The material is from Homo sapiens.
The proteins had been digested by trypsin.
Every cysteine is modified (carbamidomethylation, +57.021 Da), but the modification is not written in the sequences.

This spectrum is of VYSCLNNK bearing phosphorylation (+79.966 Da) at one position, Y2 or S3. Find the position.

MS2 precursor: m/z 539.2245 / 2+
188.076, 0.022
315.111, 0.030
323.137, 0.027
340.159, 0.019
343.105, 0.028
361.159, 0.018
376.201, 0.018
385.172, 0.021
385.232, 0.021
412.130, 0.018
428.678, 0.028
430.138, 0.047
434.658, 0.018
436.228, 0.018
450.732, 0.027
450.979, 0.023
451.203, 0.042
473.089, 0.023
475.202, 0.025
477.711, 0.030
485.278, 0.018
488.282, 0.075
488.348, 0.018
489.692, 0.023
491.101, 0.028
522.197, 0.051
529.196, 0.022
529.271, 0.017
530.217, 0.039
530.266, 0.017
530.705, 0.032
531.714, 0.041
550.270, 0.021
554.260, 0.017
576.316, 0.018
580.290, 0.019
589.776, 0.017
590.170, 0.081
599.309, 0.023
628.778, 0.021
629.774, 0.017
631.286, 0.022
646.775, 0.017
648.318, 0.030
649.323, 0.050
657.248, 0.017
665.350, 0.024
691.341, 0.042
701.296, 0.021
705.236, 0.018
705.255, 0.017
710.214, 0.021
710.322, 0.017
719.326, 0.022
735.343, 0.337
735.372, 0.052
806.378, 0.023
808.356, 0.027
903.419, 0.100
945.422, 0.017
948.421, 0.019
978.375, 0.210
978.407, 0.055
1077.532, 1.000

The modification sits at Y2, so the peptide is VY[Phospho]SCLNNK. The observation of b(2)+ at 343.105 and y(6)+ at 735.343 is consistent with Y2 and inconsistent with S3.

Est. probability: 99%
Fragment assignments: 315.111 is a(2)+, 343.105 is b(2)+, 412.130 is b(3)-H2O+, 430.138 is b(3)+, 473.089 is int. Y[Phospho]SC-H2O, 488.282 is y(4)+, 489.692 is y(7)++, 491.101 is int. Y[Phospho]SC, 530.217 is prec-H2O++, 530.705 is prec-NH3++, 590.170 is b(4)+, 631.286 is y(5)-NH3+, 648.318 is y(5)+, 735.343 is y(6)+, 978.375 is y(7)+